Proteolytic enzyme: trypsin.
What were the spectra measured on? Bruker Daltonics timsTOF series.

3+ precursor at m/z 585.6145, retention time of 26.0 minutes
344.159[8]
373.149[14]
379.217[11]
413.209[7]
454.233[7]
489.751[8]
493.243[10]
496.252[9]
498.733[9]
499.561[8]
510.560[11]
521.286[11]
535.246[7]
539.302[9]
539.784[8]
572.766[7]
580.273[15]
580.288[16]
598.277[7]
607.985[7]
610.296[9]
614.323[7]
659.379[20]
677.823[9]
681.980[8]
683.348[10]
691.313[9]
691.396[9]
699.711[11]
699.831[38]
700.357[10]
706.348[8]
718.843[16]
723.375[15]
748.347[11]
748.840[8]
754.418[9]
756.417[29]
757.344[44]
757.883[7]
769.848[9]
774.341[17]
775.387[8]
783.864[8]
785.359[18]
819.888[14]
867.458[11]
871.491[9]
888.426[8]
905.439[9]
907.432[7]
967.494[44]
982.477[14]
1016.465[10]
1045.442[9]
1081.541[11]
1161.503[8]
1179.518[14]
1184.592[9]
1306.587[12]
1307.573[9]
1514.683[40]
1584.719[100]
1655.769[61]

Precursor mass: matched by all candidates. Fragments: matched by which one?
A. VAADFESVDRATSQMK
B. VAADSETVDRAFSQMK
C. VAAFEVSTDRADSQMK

B - VAADSETVDRAFSQMK. The matched b and y ions number 5 for A, 8 for B and 4 for C.

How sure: 99%
Assignments: 493.243: y(4), 691.313: y(12)-NH3^2, 699.831: y(12)^2, 748.347: y(13)-H2O^2, 748.840: y(13)-NH3^2, 757.344: y(13)^2, 783.864: y(14)-H2O^2, 819.888: y(15)-NH3^2, 867.458: y(7), 982.477: y(8), 1081.541: y(9), 1584.719: y(14), 1655.769: y(15)